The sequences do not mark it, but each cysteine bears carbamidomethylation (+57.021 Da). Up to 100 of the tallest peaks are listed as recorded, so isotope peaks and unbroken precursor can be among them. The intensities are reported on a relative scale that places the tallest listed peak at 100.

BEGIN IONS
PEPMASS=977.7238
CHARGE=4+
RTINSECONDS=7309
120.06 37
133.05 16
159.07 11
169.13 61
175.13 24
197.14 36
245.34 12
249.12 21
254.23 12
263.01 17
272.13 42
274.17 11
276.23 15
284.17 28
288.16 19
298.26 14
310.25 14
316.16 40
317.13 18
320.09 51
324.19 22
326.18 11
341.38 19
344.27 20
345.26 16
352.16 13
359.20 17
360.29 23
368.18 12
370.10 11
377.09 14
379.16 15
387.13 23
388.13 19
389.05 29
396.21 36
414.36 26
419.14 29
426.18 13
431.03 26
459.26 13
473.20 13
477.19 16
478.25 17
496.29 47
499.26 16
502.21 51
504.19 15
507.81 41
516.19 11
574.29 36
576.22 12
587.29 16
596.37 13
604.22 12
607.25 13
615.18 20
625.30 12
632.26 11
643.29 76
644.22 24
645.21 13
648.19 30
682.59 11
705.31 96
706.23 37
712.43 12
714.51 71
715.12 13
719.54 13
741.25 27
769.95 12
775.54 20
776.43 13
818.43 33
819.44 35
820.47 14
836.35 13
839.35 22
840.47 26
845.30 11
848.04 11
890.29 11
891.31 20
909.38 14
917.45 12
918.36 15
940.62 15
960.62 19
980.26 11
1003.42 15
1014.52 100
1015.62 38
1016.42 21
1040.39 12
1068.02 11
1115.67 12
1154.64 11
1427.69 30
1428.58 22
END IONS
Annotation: y(1) at 175.13 | y(3) at 377.09 | y(4) at 478.25 | y(6) at 648.19 | y(7) at 705.31 | y(8) at 818.43 | y(9) at 917.45 | y(9)++ at 459.26 | y(10) at 1014.52 | y(10)++ at 507.81 | y(15) at 1427.69 | y(15)++ at 714.51 | b(3) at 324.19 | b(5) at 496.29 | b(6) at 643.29 | b(8) at 839.35 | y(2)-H2O at 272.13 | y(5)-NH3 at 574.29 | a(2) at 197.14 | immonium F at 120.06 | b(6) iso1 at 644.22 | y(7) iso1 at 706.23 | y(10) iso1 at 1015.62 | y(15) iso1 at 1428.58
Sequence: [Gln->pyro-Glu]-QIVGDM[Oxidation]PVYLTFDIDCLDPAFAPGTGTPVIGGLTSDR (highly likely, 90%)
Modified residues: cyclisation to pyroglutamate on the N-terminus and oxidation on M6
Elemental formula: C174H267N41O57S2
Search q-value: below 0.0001
Measured neutral mass: 3906.866 Da
Residues whose order the peaks leave open: Q1-V3, G4-D5, P7-V8, Y9-A22, P23-T27, G32-L33, S35-D36

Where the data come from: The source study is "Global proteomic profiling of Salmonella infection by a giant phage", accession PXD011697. Material from Salmonella phage SPN3US was analysed. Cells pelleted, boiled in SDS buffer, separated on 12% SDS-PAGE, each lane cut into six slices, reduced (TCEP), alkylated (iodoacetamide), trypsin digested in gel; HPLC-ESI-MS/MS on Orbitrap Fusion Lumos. Conditions of this sample: material: cells; medium: M9CA medium with glucose. The proteins underwent trypsin digestion. MS used: Orbitrap Fusion Lumos. Fragment masses are of low resolution, good to about 0.5 m/z.